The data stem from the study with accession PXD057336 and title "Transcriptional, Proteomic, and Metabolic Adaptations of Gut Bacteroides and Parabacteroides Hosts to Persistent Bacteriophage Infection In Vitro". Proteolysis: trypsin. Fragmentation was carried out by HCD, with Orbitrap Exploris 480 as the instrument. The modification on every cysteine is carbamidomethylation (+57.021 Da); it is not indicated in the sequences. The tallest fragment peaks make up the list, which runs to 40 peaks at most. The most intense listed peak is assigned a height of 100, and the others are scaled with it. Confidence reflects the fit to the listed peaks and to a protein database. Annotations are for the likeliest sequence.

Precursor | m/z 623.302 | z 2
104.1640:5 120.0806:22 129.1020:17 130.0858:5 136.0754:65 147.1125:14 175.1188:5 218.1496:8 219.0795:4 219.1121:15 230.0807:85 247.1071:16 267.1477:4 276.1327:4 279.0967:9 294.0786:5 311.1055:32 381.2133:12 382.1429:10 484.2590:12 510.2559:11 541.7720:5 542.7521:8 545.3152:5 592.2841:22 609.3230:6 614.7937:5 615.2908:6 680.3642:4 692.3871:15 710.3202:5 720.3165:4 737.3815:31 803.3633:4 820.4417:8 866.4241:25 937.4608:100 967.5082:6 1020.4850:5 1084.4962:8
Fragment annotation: 175.1188 is y(1) | 545.3152 is y(4) | 692.3871 is y(5) | 820.4417 is y(6) | 967.5082 is y(7) | 484.2590 is y(7)++ | 541.7720 is y(8)++ | 279.0967 is b(2) | 614.7937 is precursor-NH3++ | 120.0806 is Imm-F | 136.0754 is Imm-Y | 615.2908 is precursor-NH3++ isotope
Call: YDFQFQNKR
How sure: very strong, 99%
Molecular formula: C57H80N16O16
Bonds covered: 6 of 8
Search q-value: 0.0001
Measured neutral mass: 1244.589 Da
Order not shown by the fragments: Q6-K8
Apparently also in the isolation window: YM[Oxidation]AEGAVEYAK/2 at m/z 624.28, with 147.1125 is y(1) | 218.1496 is y(2) | 311.1055 is b(2) | 381.2133 is y(3) | 382.1429 is b(3) | 510.2559 is y(4) | 609.3230 is y(5) | 680.3642 is y(6) | 737.3815 is y(7) | 866.4241 is y(8) | 937.4608 is y(9) | 1084.4962 is y(10)